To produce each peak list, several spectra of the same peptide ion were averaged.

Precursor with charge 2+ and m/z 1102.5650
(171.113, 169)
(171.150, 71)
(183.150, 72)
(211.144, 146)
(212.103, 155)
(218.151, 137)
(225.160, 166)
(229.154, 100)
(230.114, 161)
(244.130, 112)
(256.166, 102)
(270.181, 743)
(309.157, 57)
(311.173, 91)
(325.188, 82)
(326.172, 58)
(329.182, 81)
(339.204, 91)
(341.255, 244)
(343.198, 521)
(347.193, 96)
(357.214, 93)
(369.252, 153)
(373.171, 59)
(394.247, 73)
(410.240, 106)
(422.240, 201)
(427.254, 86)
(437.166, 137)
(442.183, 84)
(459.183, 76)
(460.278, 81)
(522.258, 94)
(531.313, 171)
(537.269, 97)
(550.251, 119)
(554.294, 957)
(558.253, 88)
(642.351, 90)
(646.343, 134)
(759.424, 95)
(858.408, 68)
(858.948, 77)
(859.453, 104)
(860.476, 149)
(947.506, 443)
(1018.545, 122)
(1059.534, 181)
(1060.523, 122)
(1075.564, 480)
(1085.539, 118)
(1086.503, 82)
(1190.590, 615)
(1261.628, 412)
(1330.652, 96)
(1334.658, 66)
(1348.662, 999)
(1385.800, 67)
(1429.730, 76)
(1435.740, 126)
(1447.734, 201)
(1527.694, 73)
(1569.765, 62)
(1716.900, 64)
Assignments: y2 +AK = 218.151; y3 +E = 347.193; y4 +L = 460.278; y5 +A = 531.313; y6 +D = 646.343; y7 +L = 759.424; y8 +T = 860.476; y9 +S = 947.506; y10 +A = 1018.545; y11 +G = 1075.564; y12 +D = 1190.590; y13 +A = 1261.628; y14 +S = 1348.662; y15 +V = 1447.734; y18 +IGV = 1716.900; y18^2 = 858.948; y3-H2O = 329.182; y14-H2O = 1330.652; y15-H2O = 1429.730; internal IG = 171.113; internal GVV = 256.166; internal IGV = 270.181; internal GVVS = 343.198; internal VVSA = 357.214; internal IGVV = 369.252; internal VSAD = 373.171; y18^2 M+1 = 859.453
Assignment: NMNKIGVVSADGASTLDALEAK - almost certain
Chemical formula: C92H158N26O34S; Monoisotopic mass: 2203.1154 Da; Matched intensity: 58%; Bond coverage: 15 of 21; Source protein: Uncharacterized protein YbiJ (ybiJ, P0AAX3); Location: 33-54; Taxon: Escherichia coli

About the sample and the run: The sample originates from Escherichia coli. Fragmentation method: HCD.